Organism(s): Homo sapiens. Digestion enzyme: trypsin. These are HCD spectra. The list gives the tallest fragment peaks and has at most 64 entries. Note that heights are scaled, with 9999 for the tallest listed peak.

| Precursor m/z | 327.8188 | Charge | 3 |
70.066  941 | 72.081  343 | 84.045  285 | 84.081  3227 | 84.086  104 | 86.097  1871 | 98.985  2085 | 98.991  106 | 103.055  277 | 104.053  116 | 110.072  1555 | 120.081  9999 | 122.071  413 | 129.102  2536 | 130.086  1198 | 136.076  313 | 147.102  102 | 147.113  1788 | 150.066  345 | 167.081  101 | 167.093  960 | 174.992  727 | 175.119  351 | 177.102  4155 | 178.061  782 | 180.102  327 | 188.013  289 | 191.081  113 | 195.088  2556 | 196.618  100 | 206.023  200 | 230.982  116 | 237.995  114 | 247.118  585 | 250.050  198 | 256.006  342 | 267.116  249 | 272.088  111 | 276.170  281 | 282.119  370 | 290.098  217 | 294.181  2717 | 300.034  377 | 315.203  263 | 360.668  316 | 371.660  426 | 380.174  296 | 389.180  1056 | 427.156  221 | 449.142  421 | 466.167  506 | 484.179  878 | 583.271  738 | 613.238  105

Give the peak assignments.
mz,ion
84.081,imm(K-NH3)
110.072,imm(H)
120.081,imm(F)
129.102,y1-H2O
130.086,y1-NH3
147.113,y1
167.093,int. GH-CO
177.102,a2
195.088,int. GH
272.088,int. SSD-H2O
276.170,y2-H2O
282.119,int. GHS
290.098,int. SSD
294.181,y2
360.668,y6(2+)
380.174,y7-H2O(2+)
389.180,y7(2+)
427.156,int. HSSD
583.271,y5

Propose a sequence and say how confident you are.
GFGHSSDFK, secure

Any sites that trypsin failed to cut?
Zero.